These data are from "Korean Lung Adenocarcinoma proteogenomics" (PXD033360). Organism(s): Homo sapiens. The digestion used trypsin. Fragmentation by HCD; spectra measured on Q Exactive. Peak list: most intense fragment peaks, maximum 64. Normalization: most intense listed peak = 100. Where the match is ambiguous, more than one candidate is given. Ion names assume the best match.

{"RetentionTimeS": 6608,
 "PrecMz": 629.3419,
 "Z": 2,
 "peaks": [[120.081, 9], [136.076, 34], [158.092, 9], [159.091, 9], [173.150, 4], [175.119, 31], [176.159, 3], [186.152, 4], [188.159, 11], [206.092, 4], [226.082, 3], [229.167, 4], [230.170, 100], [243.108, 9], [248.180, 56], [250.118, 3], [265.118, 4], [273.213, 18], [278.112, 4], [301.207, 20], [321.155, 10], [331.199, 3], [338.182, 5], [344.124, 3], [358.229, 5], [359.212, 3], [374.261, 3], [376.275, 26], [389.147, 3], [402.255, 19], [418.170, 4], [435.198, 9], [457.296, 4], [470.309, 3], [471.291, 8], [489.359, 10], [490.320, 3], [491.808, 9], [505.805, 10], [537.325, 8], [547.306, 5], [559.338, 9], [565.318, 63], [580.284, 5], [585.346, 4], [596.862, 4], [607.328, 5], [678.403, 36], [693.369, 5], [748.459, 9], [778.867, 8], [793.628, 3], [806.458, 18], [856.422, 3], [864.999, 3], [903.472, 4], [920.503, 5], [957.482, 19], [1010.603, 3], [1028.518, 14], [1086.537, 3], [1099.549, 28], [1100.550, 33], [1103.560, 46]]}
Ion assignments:
| m/z | ion |
|---|---|
| 230.17 | whole tag |
| 565.32 | b3 |
| 678.40 | b4 |
| 136.08 | immonium Y |
| 175.12 | y1 |
| 301.21 | b1 |
| 402.26 | b2 |
| 957.48 | y7 |
| 806.46 | b5 |
| 273.21 | a1 |
| 321.16 | y2-NH3 |
| 158.09 | y1-NH3 |
| 243.11 | int QN |
| 435.20 | y3-NH3 |
| 537.33 | a3 |
| 338.18 | y2 |
| 920.50 | b6 |
| 547.31 | b3-H2O |
| 693.37 | y5 |
| 580.28 | y4 |
| 903.47 | b6-NH3 |
| 265.12 | int TY |
| 278.11 | int NY |
| 374.26 | a2 |
| 250.12 | int NY-CO |
Putative IDs:
  [TMT6plex]-ATYIQNYR: 99%
PTMs: a TMT 6/10/11-plex tag on the N-terminus
Elemental formula: C54[13C]4H89N14[15N]O16
Monoisotopic mass: 1256.6716 Da
Precursor mass error: -1.9 ppm
Bond coverage: 7 of 7
Source protein: Di-N-acetylchitobiase (CTBS, Q01459)
Position in protein: 340-347
Taxon: Homo sapiens
Precursor neutral mass: 1256.669 Da
Residues whose order the peaks leave open: none